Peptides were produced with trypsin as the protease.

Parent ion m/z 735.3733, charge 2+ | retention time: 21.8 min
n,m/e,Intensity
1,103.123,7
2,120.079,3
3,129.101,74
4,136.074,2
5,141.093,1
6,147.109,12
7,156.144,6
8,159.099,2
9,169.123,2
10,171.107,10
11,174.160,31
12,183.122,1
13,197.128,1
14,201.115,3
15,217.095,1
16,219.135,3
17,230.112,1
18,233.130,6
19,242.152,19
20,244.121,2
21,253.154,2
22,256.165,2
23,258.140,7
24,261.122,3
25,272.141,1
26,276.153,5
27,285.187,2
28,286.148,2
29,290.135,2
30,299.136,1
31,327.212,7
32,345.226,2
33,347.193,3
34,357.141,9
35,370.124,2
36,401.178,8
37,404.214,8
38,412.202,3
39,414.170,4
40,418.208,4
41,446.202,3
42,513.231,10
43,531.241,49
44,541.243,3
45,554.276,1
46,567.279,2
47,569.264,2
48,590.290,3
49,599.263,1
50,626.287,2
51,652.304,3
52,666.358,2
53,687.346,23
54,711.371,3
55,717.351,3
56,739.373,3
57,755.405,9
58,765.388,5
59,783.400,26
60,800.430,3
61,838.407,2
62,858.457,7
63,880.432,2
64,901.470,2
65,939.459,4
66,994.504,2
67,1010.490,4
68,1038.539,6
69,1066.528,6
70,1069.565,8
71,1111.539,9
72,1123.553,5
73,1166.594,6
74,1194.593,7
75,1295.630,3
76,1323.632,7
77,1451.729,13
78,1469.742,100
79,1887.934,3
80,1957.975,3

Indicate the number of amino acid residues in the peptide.
Length: 13 residues.

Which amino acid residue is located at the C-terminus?
Lysine (K).

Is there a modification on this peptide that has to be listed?
None.

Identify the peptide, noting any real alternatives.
{"ERDPATLPWGAEK": "99%"}

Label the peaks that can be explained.
129.101: y1-H2O | 276.153: y2 | 286.148: b2 | 347.193: y3 | 401.178: b3 | 404.214: y4 | 541.243: PWGAE internal | 569.264: b5 | 590.290: y5 | 652.304: b6-H2O | 666.358: PATLPW internal | 687.346: y6 | 755.405: a7 | 765.388: b7-H2O | 783.400: b7 | 800.430: y7 | 901.470: y8 | 1038.539: a9 | 1066.528: b9 | 1069.565: y10 | 1123.553: b10 | 1166.594: y11-H2O | 1194.593: b11 | 1295.630: a12 | 1323.632: b12 | 1469.742: prec

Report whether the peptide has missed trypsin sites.
1 missed: after R2.

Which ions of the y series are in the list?
y2, y3, y4, y5, y6, y7, y8 and y10.

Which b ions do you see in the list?
b2, b3, b5, b7, b9, b10, b11 and b12.